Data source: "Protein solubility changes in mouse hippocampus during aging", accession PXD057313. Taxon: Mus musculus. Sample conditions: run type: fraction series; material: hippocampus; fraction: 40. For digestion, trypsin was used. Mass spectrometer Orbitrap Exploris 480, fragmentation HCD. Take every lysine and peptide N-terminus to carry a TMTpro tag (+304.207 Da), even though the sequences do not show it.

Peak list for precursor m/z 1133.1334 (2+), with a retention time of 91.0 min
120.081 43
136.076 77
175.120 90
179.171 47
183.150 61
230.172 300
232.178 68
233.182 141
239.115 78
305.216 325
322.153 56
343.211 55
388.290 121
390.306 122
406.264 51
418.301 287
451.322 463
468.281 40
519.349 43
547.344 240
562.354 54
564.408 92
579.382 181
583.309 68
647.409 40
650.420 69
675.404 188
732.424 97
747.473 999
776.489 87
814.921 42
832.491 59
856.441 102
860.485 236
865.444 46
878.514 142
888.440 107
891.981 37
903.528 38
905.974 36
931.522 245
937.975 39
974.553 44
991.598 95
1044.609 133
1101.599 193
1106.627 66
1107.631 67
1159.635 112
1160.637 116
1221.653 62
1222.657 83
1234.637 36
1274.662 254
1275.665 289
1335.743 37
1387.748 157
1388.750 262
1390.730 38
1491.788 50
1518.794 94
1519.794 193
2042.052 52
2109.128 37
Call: LEQGQAIDDLMPAQK
Confidence: firm, 99%
Close rivals: none close
Mods: only the fixed ones
Formula: C86[13C]14H167N21[15N]4O31S
Theoretical neutral mass: 2264.2332 Da
Mass error: +8.4 ppm
Share of listed intensity explained: 69%
Cleavages seen: 14 of 14
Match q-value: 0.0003
Measured neutral mass: 2264.252 Da
Order not fixed by the main ion series: none
Annotated peaks: 451.322 = y1; 579.382 = y2; 650.420 = y3; 747.473 = y4; 878.514 = y5; 991.598 = y6; 1106.627 = y7; 1221.653 = y8; 418.301 = b1; 547.344 = b2; 675.404 = b3; 732.424 = b4; 860.485 = b5; 931.522 = b6; 1044.609 = b7; 1159.635 = b8; 1274.662 = b9; 1387.748 = b10; 1518.794 = b11; 562.354 = y2-NH3; 1388.750 = y10-NH3; 390.306 = a1; 519.349 = a2; 647.409 = a3; 832.491 = a5; 903.528 = a6; 305.216 = cleaved tag; 1107.631 = y7 iso1; 1160.637 = b8 iso1; 1222.657 = y8 iso1; 1275.665 = b9 iso1